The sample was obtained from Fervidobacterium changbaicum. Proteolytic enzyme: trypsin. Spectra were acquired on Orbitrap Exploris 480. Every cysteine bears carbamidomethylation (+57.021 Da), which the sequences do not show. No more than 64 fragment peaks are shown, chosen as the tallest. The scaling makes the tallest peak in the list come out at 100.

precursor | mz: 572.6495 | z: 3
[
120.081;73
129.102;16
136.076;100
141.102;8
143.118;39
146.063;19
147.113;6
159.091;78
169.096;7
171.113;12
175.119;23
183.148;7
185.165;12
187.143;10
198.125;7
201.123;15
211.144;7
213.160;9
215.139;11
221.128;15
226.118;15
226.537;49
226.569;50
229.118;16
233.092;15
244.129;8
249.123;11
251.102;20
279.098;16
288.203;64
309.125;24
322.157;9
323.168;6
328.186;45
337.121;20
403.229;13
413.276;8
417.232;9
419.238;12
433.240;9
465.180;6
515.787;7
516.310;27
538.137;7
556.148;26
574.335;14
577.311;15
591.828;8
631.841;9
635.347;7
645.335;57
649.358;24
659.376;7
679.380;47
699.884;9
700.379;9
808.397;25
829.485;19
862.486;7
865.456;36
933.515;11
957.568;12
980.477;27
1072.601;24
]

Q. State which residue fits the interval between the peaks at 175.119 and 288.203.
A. The match is leucine or isoleucine (L/I): gap 113.084, residue mass 113.084.

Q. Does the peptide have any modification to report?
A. No, nothing to report.

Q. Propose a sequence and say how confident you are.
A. GLFTPQDKGIEELLR
Confidence in the match: 99%

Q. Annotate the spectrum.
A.
  175.119 y1
  288.203 y2
  659.376 y5
  829.485 y7
  957.568 y8
  1072.601 y9
  649.358 y11 2+
  699.884 y12 2+
  171.113 b2
  591.828 y10-H2O 2+
  143.118 a2
  120.081 F immonium
  700.379 y12 2+ isotope

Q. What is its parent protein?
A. HD domain-containing protein (CBS1_01280, A0AAE5XAD1), residues 67 to 81.

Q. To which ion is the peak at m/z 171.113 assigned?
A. m/z 171.113: b2, the first 2 residues (GL), charge 1+.

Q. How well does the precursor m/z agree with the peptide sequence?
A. m/z calculated: 572.6491. Resulting error: +0.7 ppm.

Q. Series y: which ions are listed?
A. y1, y2, y5, y7, y8, y9, y11 and y12.